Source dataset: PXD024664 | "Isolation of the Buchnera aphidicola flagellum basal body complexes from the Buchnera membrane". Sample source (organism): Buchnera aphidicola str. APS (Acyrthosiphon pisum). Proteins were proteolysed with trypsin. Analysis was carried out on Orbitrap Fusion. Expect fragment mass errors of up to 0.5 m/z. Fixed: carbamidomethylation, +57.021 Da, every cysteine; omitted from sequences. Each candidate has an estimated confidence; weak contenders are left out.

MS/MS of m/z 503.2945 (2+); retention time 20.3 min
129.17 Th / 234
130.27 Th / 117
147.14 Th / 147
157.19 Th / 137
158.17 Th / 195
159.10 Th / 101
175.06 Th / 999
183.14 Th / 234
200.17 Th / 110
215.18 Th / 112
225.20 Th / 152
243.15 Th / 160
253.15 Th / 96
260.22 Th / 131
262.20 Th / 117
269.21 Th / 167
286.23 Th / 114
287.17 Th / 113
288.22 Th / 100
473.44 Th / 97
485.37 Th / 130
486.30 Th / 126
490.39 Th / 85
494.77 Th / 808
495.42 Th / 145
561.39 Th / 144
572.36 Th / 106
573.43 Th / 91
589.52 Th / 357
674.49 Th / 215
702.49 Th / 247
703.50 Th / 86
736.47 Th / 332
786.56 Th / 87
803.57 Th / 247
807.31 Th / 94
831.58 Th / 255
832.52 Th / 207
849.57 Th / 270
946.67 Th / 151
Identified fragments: {"175.06": "y1", "573.43": "y5", "736.47": "y6", "849.57": "y7", "490.39": "b4", "589.52": "b5", "702.49": "b6", "831.58": "b7", "157.19": "y1-H2O", "158.17": "y1-NH3", "286.23": "y2-H2O", "253.15": "b2-NH3", "572.36": "b5-NH3", "129.17": "a1", "561.39": "a5", "674.49": "a6", "803.57": "a7", "494.77": "precursor-H2O++", "703.50": "b6 13C"}
Candidate sequences:
#1 RLYGVLER (very strong)
PTMs: none | Elemental formula: C45H76N14O12 | Intensity explained: 64% | Bonds covered: 7 of 7 | Source protein: Small ribosomal subunit protein uS4 (rpsD, P57567) | Protein positions: 63-70 | Precursor neutral mass: 1004.574 Da